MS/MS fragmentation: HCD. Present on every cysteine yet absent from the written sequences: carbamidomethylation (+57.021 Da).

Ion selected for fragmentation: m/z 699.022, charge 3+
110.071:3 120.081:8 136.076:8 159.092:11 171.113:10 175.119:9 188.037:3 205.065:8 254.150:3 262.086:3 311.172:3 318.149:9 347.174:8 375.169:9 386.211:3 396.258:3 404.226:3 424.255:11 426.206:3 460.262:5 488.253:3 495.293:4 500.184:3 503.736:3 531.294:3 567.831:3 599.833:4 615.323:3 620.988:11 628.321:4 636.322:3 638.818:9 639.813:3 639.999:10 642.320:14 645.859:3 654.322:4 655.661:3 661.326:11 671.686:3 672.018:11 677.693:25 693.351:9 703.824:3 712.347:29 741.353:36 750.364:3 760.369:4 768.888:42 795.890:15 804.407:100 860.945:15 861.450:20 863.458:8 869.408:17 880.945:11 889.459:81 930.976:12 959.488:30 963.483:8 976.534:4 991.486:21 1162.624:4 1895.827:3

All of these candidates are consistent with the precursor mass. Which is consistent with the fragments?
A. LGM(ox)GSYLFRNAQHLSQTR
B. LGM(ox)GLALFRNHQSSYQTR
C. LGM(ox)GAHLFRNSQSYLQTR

Option B. b and y ions matched to peaks: 8 for A, 16 for B and 8 for C.

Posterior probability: 99%
Annotated peaks: 804.407 y_13++, 889.459 y_15++, 768.888 y_12++, 741.353 y_6, 959.488 y_17-CH4SO++, 712.347 y_11++, 677.693 precursor-CH4SO+++, 991.486 y_17++, 861.450 y_14++ M+1, 869.408 y_7, 860.945 y_14++, 795.890 y_13-NH3++, 642.320 y_16+++, 880.945 y_15-NH3++, 424.255 b_5-CH4SO, 661.326 y_17+++, 171.113 b_2, 175.119 y_1, 693.351 precursor-NH3+++, 318.149 b_3, 375.169 b_4, 136.076 Imm-Y, 205.065 GM(ox) internal, 120.081 Imm-F, 347.174 a_4, 460.262 a_5, 654.322 y_5, 495.293 b_6-CH4SO, 760.369 y_12-NH3++, 503.736 y_8++, 110.071 Imm-H, 404.226 y_3, 262.086 GM(ox)G internal, 426.206 y_7-H2O++, 311.172 b_4-CH4SO, 386.211 y_3-H2O, 254.150 b_3-CH4SO, 488.253 b_5